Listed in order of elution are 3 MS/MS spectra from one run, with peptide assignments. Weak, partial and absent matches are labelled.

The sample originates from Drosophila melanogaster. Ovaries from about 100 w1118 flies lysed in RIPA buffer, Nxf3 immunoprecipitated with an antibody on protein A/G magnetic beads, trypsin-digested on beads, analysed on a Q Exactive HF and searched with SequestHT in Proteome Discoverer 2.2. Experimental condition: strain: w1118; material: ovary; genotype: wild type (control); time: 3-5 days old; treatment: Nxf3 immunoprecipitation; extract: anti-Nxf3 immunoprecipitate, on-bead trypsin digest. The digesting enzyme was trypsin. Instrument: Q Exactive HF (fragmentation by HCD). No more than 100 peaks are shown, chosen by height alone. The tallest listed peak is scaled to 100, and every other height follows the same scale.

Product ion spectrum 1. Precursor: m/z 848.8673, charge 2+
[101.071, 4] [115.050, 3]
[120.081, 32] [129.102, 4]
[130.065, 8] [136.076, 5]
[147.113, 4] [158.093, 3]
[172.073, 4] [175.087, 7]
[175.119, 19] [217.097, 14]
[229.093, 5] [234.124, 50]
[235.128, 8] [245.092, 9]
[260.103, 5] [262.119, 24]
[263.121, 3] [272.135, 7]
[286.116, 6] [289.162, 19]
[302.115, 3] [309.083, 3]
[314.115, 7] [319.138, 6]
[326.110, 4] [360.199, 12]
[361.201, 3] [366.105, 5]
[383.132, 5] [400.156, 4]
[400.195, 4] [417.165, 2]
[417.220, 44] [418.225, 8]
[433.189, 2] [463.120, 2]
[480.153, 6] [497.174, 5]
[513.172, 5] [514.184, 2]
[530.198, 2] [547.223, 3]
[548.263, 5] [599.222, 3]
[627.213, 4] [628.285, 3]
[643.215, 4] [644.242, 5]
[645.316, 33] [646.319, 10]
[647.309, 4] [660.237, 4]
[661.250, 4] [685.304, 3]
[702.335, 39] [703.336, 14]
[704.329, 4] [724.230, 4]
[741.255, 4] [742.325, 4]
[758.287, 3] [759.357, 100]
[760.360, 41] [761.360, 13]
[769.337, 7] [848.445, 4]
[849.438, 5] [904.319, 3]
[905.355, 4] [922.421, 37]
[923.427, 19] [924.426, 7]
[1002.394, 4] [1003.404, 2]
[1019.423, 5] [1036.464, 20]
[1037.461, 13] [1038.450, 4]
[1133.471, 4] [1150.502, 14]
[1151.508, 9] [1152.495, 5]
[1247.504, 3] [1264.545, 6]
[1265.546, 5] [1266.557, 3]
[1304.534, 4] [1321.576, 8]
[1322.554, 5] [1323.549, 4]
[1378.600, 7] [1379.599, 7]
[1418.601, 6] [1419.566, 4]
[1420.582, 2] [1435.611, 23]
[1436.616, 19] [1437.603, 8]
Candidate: NFGGGNNNYGGPMGANR
Estimated probability: 0.99
Assignments:
- y1, 175.12
- y2, 289.16
- y3, 360.20
- y4, 417.22
- y5, 548.26
- y6, 645.32
- y7, 702.34
- y8, 759.36
- y9, 922.42
- y10, 1036.46
- y11, 1150.50
- y12, 1264.55
- y13, 1321.58
- y14, 1378.60
- y15, 1435.61
- b2, 262.12
- b3, 319.14
- b6, 547.22
- y1-NH3, 158.09
- y2-NH3, 272.14
- y4-NH3, 400.20
- y6-NH3, 628.29
- y7-NH3, 685.30
- y8-NH3, 742.33
- y11-NH3, 1133.47
- y13-NH3, 1304.53
- b2-NH3, 245.09
- b3-NH3, 302.12
- b6-NH3, 530.20
- b7-NH3, 644.24
- b8-NH3, 758.29
- a2, 234.12
- internal GG, 115.05
- internal GN, 172.07
- internal NN, 229.09
- internal GNN, 286.12
- internal GNNN, 400.16
- immonium F, 120.08
- immonium Y, 136.08
- a2 13C, 235.13
- b2 13C, 263.12
- y3 13C, 361.20
- y4 13C, 418.23
- y6 13C, 646.32
- y7 13C, 703.34
- y8 13C, 760.36
- y8 13C2, 761.36
- y9 13C, 923.43
- y9 13C2, 924.43
- y10 13C, 1037.46
- y11 13C, 1151.51
- y12 13C, 1265.55
- y12 13C2, 1266.56
- y14 13C, 1379.60
- y15 13C, 1436.62

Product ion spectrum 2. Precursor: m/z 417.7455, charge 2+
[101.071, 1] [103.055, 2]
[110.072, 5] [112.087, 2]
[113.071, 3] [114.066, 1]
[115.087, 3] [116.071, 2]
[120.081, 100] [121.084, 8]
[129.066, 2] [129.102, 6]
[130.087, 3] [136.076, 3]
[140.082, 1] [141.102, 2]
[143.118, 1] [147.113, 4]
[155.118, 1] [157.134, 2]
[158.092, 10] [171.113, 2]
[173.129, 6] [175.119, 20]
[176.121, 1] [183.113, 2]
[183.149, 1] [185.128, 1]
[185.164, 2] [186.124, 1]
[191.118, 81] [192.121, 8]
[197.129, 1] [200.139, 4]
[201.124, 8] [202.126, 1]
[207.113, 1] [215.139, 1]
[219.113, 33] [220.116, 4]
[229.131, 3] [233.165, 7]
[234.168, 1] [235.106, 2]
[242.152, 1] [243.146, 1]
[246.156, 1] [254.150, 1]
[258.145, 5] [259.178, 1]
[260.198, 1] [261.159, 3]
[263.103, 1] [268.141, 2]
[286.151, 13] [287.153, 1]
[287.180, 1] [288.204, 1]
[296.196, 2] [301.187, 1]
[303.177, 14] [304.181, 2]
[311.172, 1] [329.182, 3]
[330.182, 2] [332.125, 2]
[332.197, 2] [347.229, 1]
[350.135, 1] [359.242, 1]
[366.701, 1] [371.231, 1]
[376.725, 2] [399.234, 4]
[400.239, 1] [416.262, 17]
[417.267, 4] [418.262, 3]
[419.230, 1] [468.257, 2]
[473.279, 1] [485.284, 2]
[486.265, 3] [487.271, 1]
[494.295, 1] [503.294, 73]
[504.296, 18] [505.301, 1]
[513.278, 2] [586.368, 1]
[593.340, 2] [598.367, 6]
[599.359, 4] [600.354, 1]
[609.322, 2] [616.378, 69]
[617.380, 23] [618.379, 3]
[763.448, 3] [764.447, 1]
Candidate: FALTNIR
Estimated probability: 0.55
Assignments:
- y1, 175.12
- y2, 288.20
- y4, 503.29
- y5, 616.38
- b2, 219.11
- b3, 332.20
- y1-NH3, 158.09
- y4-H2O, 485.28
- y4-NH3, 486.27
- y4-H2O^2, 243.15
- y5-H2O, 598.37
- a2, 191.12
- internal AL-CO, 157.13
- internal AL, 185.13
- internal LT-H2O, 197.13
- internal LT, 215.14
- internal LTN-H2O, 311.17
- internal LTN, 329.18
- immonium R-NH3, 112.09
- immonium F, 120.08
- immonium F 13C, 121.08
- y1 13C, 176.12
- a2 13C, 192.12
- b2 13C, 220.12
- y4-NH3 13C, 487.27
- y4 13C, 504.30
- y4 13C2, 505.30
- y5 13C, 617.38
- y5 13C2, 618.38

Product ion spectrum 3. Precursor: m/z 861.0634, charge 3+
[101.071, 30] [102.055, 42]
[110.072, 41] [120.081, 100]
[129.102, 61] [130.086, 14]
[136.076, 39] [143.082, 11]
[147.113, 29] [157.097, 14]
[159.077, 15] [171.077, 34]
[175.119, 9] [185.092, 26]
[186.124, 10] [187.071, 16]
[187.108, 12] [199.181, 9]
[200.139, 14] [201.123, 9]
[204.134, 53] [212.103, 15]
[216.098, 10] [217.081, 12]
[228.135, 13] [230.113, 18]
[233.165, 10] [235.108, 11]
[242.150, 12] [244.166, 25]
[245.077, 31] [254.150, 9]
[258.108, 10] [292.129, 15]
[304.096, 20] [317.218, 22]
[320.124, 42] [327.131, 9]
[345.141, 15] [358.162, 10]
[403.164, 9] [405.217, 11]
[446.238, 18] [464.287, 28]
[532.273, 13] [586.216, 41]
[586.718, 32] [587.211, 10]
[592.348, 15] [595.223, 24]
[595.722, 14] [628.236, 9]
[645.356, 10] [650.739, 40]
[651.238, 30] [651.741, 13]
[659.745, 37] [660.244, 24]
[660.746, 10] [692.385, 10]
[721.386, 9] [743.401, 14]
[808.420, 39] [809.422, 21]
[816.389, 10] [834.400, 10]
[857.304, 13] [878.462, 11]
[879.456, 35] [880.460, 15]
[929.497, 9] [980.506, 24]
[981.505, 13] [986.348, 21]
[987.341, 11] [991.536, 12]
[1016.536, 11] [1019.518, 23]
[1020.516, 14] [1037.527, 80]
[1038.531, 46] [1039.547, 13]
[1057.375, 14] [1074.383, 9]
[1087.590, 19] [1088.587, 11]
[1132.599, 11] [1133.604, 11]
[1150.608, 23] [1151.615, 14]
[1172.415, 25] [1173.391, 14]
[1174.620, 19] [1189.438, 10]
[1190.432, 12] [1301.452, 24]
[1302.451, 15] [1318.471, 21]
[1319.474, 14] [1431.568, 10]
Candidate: QTDYHNDEADELLGTASEQFLGK
Estimated probability: 0.99
Assignments:
- y1, 147.11
- y2, 204.13
- y3, 317.22
- y4, 464.29
- y5, 592.35
- y6, 721.39
- y7, 808.42
- y8, 879.46
- y9, 980.51
- y10, 1037.53
- y11, 1150.61
- b2, 230.11
- b3, 345.14
- b10, 1189.44
- b10^2, 595.22
- b11, 1318.47
- b11^2, 659.75
- b12, 1431.57
- y1-H2O, 129.10
- y1-NH3, 130.09
- y2-H2O, 186.12
- y2-NH3, 187.11
- y10-H2O, 1019.52
- y11-H2O, 1132.60
- b2-H2O, 212.10
- b3-H2O, 327.13
- b5-NH3, 628.24
- b7-NH3, 857.30
- b8-NH3, 986.35
- b10-NH3, 1172.42
- b10-H2O^2, 586.22
- b11-NH3, 1301.45
- b11-H2O^2, 650.74
- a1, 101.07
- internal GT, 159.08
- internal AD, 187.07
- internal TD, 217.08
- internal DE, 245.08
- internal EQ, 258.11
- internal DEL, 358.16
- internal QFLG, 446.24
- immonium E, 102.06
- immonium H, 110.07
- immonium F, 120.08
- immonium Y, 136.08
- b10-H2O^2 13C, 586.72
- b10^2 13C, 595.72
- b11-H2O^2 13C, 651.24
- b11-H2O^2 13C2, 651.74
- b11^2 13C, 660.24
- b11^2 13C2, 660.75
- y7 13C, 809.42
- y8 13C, 880.46
- y9 13C, 981.51
- y10-H2O 13C, 1020.52
- y10 13C, 1038.53
- y11-H2O 13C, 1133.60
- y11 13C, 1151.62
- b10 13C, 1190.43
- b11-NH3 13C, 1302.45
- b11 13C, 1319.47